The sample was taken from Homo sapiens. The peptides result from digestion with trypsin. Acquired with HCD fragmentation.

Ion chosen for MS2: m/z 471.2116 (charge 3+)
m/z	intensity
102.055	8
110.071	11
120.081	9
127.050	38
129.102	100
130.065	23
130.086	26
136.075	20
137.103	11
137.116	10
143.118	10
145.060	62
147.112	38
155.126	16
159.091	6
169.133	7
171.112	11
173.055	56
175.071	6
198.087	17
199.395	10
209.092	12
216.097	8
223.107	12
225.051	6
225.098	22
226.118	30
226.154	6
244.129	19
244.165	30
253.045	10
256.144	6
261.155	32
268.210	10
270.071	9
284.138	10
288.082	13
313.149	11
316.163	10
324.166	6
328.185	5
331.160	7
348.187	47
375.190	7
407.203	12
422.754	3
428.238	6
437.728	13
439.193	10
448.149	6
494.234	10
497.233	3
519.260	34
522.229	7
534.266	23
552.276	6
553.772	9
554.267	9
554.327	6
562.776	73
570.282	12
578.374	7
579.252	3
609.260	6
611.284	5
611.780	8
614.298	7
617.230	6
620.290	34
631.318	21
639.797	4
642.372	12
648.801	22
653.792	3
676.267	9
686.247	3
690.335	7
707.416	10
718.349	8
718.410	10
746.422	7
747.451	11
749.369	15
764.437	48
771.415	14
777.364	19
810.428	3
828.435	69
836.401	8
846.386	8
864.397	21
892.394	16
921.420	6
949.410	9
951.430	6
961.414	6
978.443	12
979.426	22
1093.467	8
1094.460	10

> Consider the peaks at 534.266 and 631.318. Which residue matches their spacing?
gap=97.052; residue=proline (P); residue mass=97.053

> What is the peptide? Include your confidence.
DGDSYRSPWSNK, probability 0.99

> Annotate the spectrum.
{"129.102": "y1-H2O", "130.086": "y1-NH3", "136.075": "imm Y", "145.060": "a2", "147.112": "y1", "159.091": "imm W", "173.055": "b2", "244.129": "y2-NH3", "261.155": "y2", "270.071": "b3-H2O", "288.082": "b3", "316.163": "y5²⁺", "331.160": "y3-NH3", "348.187": "y3", "407.203": "internal SYR", "437.728": "y7²⁺", "494.234": "internal SYRS", "519.260": "y8²⁺", "522.229": "internal DSYR", "534.266": "y4", "553.772": "y9-H2O²⁺", "554.267": "y9-NH3²⁺", "562.776": "y9²⁺", "611.284": "y10-H2O²⁺", "611.780": "y10-NH3²⁺", "614.298": "y5-NH3", "620.290": "y10²⁺", "631.318": "y5", "639.797": "y11-H2O²⁺", "648.801": "y11²⁺", "676.267": "b6-H2O", "718.349": "y6"}